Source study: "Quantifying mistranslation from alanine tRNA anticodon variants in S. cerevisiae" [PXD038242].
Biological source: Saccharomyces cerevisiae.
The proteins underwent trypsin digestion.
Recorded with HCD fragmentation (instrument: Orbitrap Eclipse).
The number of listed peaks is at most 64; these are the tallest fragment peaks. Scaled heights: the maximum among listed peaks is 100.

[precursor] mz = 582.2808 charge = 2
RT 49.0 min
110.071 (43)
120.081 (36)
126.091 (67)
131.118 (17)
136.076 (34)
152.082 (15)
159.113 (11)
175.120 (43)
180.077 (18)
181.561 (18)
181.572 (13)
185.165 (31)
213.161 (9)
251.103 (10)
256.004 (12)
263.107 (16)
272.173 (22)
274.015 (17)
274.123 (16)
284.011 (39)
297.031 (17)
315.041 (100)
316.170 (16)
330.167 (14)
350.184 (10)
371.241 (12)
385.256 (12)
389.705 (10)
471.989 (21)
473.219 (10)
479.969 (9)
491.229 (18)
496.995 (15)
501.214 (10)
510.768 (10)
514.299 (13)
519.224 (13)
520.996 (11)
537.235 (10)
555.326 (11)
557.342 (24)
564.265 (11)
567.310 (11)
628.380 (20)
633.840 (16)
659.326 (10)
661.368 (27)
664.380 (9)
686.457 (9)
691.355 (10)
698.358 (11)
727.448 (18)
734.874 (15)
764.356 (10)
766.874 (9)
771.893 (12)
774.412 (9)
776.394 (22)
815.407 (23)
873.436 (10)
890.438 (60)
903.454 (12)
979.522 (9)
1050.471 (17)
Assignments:
y1: 175.120
y2: 272.173
y3: 385.256
y4: 514.299
y5: 661.368
y6: 776.394
y7: 890.438
y8: 1050.471
b2: 274.123
imm(F): 120.081
Possible sequences:
#1 LC[Carbamidomethyl]NDFELPR, probability 99%
PTMs: carbamidomethylation on C2 | Elemental formula: C50H78N14O16S | Error: +2.5 ppm | Organism: Saccharomyces cerevisiae | Measured neutral mass: 1162.547 Da | Order not shown by the fragments: none